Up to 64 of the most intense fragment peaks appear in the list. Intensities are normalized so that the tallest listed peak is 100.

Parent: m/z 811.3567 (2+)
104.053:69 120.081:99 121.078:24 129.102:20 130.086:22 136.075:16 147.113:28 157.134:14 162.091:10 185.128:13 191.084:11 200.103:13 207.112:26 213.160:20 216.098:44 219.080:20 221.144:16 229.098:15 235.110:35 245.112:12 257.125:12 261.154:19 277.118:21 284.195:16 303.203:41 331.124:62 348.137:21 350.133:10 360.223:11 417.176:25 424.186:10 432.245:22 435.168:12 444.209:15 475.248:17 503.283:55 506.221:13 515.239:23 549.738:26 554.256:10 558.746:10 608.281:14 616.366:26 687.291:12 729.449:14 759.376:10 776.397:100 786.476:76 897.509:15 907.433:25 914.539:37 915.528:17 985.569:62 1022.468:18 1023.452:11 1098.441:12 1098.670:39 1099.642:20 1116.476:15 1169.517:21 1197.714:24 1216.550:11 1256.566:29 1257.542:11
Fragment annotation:
147.11,y1 +K
261.15,y2 +N
360.22,y3 +V
475.25,y4 +D
776.40,y7 +PGF
907.43,y8 +M
1022.47,y9 +D
1169.52,y10 +F
1256.57,y11 +S
235.11,b2 +FS
129.10,y1-H2O
130.09,y1-NH3
759.38,y7-NH3
348.14,b3-H2O
435.17,b4-H2O
207.11,a2
350.13,int. SFD
417.18,int. PGFD
104.05,imm M
120.08,imm F
Proposed peptide: FSMSFDMPGFDVNK
Assignment confidence: 0.99
Runners-up: none
Modifications: none; Elemental formula: C73H104N16O22S2; Error: +2.2 ppm; Explained intensity: 39%; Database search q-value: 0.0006; Measured neutral mass: 1620.699 Da; Residues the ladder does not order: F1-S2, P8-F10

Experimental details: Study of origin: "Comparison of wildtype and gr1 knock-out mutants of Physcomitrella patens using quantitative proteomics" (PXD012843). The material is from Physcomitrium patens. The sample: material: protonema; treatment: low light; mixed genotypes: wild type background (plastid roGFP2 sensor line) and gr1 knockout. The digest was prepared with trypsin. The spectra come from Q Exactive, and fragmentation was by HCD.